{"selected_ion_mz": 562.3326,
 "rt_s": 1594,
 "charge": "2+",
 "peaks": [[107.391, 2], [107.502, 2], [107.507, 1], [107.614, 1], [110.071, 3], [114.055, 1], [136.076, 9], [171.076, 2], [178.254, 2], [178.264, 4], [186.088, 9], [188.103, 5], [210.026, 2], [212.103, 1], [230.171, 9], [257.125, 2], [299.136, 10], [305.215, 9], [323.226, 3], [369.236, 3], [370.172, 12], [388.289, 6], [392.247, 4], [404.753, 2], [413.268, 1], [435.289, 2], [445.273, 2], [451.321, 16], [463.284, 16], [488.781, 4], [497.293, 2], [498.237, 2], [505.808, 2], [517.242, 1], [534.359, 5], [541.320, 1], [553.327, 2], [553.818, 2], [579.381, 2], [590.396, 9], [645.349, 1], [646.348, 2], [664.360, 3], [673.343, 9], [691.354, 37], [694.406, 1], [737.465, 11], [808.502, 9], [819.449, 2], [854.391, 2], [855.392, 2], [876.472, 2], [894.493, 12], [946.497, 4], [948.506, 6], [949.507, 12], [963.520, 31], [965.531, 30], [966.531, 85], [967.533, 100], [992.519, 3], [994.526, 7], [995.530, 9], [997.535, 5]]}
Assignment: [+42.0106]-AGQAFRK[+304.2071], probability 0.99
Formula: C44[13C]7H83N13[15N]2O13 | Precursor error: +3.2 ppm | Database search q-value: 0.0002 | Observed mass: 1122.651 Da
Marked peaks:
451.321 → y1+
413.268 → y4++
505.808 → y6++
114.055 → b1+
171.076 → b2+
299.136 → b3+
370.172 → b4+
517.242 → b5+
673.343 → b6+
590.396 → y2-NH3+
737.465 → y3-NH3+
808.502 → y4-NH3+
404.753 → y4-NH3++
497.293 → y6-NH3++
645.349 → a6+
553.327 → precursor-H2O++
553.818 → precursor-NH3++
305.215 → tag ion

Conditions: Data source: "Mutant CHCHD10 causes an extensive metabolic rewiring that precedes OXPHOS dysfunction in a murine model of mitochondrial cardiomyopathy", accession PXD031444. The sample comes from Mus musculus. Conditions of this sample: material: heart. The protease used was trypsin. Precursors were fragmented using HCD; instrument: Orbitrap Fusion Lumos.